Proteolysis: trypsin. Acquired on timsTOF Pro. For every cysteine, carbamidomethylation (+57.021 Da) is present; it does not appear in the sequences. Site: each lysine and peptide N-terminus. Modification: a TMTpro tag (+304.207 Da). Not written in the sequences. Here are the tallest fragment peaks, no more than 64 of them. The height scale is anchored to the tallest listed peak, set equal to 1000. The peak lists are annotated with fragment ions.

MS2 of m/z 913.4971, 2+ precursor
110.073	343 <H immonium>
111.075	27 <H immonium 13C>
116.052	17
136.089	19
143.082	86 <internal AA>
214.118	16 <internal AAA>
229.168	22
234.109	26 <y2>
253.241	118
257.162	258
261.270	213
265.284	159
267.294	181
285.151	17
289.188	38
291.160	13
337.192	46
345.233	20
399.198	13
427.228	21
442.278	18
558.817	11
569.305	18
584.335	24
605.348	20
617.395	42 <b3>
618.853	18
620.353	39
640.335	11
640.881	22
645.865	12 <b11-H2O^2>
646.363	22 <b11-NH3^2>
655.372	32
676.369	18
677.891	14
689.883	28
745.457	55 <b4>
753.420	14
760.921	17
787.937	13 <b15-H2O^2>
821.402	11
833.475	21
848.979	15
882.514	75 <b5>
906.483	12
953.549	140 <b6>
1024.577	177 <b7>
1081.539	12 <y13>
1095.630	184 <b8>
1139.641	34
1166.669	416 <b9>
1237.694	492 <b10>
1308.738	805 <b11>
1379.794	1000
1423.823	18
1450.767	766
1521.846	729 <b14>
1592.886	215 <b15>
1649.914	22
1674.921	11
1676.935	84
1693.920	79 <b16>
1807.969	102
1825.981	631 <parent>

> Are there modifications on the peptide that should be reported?
None.

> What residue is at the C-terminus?
Asparagine, i.e. N.

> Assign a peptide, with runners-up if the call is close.
LAQQHAAAAAAAAAATN [very high]

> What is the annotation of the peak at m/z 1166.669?
The peak at m/z 1166.669 is b9: the first 9 residues (LAQQHAAAA), charge 1+.

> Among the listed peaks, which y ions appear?
y2 and y13.